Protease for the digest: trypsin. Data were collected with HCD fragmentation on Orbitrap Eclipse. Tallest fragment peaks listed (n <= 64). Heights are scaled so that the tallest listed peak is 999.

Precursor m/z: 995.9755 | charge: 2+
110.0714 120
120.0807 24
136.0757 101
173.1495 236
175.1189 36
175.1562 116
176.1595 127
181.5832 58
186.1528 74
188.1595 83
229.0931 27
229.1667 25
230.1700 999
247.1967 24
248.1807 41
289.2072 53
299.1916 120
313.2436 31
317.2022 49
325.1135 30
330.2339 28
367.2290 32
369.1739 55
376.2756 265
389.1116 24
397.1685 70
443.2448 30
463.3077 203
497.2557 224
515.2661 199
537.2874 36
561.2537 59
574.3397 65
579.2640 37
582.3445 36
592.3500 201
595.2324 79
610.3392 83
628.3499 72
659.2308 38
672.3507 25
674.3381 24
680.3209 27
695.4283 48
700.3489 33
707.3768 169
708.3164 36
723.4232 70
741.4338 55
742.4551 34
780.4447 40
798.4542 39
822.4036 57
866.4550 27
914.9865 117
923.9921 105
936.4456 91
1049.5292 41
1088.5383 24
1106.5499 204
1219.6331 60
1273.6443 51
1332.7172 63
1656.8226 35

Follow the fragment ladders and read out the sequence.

Converting the precursor at m/z 995.9755 (2+) to neutral mass gives 1989.936 Da.

Stepping through the y ions from the C-terminus, beginning from water plus a proton (19.018):
y1 376.2756: +357.2578 = K(+229.16)
y2 463.3077: +87.0321 = S
y3 592.3500: +129.0423 = E
y4 707.3768: +115.0268 = D
y5 822.4036: +115.0268 = D
y6 936.4456: +114.0420 = N
y7 1049.5292: +113.0836 = L/I
y8 1106.5499: +57.0207 = G
y9 1219.6331: +113.0832 = L/I
y10 1332.7172: +113.0841 = L/I
Step from the final y ion to the whole peptide (MH+): 658.23 = a gap of unknown composition

b-ion series, N-terminus onward, starting at 1.007 (a proton):
b1 397.1685: +396.1612 = S(+79.97) with the terminal +229.16
b3 659.2308: +262.0623 = perhaps D + M(+15.99), or M + M (order unknown)

Combined: (tmt)-S(ph)[262.0623 Da]LLGLNDDESK(tmt). These steps give only the mass of each gap. Each L may be isoleucine.

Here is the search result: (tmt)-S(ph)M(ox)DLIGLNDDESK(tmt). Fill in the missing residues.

262.0623 Da is M(ox)D, whose residues add up to 262.062.
Whole peptide: calculated 1989.937 Da, measured 1989.936.

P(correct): 99%
What each peak is: 230.17 -> tag ion, 376.28 -> y(1), 1106.55 -> y(8), 463.31 -> y(2), 592.35 -> y(3), 707.38 -> y(4), 936.45 -> y(6), 595.23 -> b(3)-CH4SO, 397.17 -> b(1), 574.34 -> y(3)-H2O, 1332.72 -> y(10), 1219.63 -> y(9), 561.25 -> b(3)-H3PO4, 822.40 -> y(5), 369.17 -> a(1), 1049.53 -> y(7), 659.23 -> b(3), 708.32 -> b(4)-CH4SO, 1088.54 -> y(8)-H2O, 674.34 -> b(4)-H3PO4